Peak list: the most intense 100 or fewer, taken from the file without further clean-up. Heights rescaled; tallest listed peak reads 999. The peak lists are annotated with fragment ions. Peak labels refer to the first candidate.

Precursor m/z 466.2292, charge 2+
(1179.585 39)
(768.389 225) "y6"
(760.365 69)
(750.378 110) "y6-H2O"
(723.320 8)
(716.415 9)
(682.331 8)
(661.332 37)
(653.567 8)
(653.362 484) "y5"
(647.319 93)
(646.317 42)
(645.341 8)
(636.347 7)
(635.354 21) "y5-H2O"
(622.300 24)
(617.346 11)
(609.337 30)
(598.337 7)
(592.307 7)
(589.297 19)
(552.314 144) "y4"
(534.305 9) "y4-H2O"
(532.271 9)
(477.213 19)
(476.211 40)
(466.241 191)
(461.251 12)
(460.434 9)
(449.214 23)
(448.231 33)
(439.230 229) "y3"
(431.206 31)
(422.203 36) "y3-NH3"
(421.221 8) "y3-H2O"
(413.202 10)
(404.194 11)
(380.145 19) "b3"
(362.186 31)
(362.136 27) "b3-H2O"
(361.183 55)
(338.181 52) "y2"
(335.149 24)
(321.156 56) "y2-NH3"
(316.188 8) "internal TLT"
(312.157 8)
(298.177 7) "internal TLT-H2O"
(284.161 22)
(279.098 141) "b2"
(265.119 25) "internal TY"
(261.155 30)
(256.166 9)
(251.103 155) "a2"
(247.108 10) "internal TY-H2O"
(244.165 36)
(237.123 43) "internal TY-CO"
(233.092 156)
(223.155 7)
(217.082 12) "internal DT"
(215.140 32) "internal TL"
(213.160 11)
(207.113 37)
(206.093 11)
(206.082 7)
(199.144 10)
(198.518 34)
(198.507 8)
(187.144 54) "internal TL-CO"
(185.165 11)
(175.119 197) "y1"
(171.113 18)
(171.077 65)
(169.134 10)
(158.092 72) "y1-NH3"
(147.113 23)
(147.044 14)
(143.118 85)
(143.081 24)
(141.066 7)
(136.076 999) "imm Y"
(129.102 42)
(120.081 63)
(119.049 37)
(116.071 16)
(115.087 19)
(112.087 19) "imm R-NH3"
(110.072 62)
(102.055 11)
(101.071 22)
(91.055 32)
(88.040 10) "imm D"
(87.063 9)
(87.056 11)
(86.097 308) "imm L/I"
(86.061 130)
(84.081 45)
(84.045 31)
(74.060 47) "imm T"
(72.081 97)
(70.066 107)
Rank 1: YDTLTYR - near certain, 99%
Modifications: none
Elemental formula: C42H62N10O14
Monoisotopic mass: 930.4447 Da
Mass error: -0.9 ppm
Share of listed intensity explained: 61%
Backbone bonds with an ion: 6 of 6
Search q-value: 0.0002
Protein match: 26S proteasome non-ATPase regulatory subunit 2 (A0A3Q0KB89)
Location: 122-128
Protein's organism: Schistosoma mansoni
Precursor neutral mass: 930.444 Da
Residues whose order the peaks leave open: none

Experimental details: Derived from Schistosoma mansoni. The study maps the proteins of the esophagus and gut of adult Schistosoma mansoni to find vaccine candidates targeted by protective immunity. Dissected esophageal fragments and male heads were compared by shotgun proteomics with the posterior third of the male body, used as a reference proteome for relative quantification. Protein digestion was performed with trypsin.